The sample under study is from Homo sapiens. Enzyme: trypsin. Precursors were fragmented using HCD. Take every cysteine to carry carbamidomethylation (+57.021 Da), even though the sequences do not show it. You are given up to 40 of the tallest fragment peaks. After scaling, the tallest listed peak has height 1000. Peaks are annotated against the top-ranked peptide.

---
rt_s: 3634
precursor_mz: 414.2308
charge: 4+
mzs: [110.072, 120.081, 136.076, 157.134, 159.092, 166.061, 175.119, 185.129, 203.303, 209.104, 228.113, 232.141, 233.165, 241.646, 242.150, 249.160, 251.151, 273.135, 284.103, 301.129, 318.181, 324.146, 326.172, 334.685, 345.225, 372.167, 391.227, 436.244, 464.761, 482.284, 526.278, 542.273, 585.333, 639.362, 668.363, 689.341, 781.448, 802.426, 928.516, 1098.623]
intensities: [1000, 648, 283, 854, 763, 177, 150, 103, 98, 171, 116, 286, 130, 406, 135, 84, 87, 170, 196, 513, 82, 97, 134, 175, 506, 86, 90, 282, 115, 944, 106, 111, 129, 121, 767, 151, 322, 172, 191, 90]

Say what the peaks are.
175.12 = y1 | 232.14 = y2 | 345.23 = y3 | 482.28 = y4 | 241.65 = y4²⁺ | 668.36 = y5 | 334.69 = y5²⁺ | 781.45 = y6 | 391.23 = y6²⁺ | 928.52 = y7 | 464.76 = y7²⁺ | 1098.62 = y9 | 585.33 = y10²⁺ | 436.24 = y11³⁺ | 185.13 = b2 | 326.17 = y5-NH3²⁺ | 157.13 = a2 | 209.10 = HA internal | 242.15 = AGL internal | 251.15 = HI internal | 273.14 = YH-CO internal | 301.13 = YH internal | 318.18 = GLF internal | 324.15 = WH internal | 372.17 = YHA internal | 110.07 = H immonium | 120.08 = F immonium | 136.08 = Y immonium | 159.09 = W immonium

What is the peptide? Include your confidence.
ALYHAGLFLWHIGR - very strong

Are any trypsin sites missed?
The peptide contains none.

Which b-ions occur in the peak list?
b2.